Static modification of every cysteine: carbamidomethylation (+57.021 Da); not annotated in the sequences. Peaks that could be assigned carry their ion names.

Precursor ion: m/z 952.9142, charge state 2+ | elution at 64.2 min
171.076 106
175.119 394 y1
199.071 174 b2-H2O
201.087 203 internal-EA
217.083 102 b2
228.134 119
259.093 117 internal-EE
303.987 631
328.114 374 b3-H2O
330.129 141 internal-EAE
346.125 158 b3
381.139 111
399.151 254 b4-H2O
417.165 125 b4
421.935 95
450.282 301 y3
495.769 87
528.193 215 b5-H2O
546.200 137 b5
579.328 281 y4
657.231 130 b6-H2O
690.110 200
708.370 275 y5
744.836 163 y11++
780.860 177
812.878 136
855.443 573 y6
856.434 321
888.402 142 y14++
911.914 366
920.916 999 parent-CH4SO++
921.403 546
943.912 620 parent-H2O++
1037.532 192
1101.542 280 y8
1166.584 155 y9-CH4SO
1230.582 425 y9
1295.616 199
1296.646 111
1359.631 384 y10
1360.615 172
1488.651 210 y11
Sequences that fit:
- ESEAEEEM(+15.99)VFEEFKR, very high
Modified residues: oxidation on M8; Elemental formula: C81H121N19O32S; Share of listed intensity explained: 67%; Bond coverage: 12 of 14; Protein match: S-arrestin (saga, Q6NUV2); Location: 357-371; Protein's organism: Danio rerio; Observed mass: 1903.814 Da; Order not fixed by the main ion series: M8-V9, F13-K14

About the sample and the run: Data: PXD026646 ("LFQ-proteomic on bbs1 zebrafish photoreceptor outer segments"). Sample origin: Danio rerio. Conditions of this sample: material: photoreceptor outer segments (retina); genotype: wild type sibling; time: adult, 5 months; extract: sucrose gradient enriched outer segments. The protease here was trypsin. Instrument: Q Exactive HF, HCD.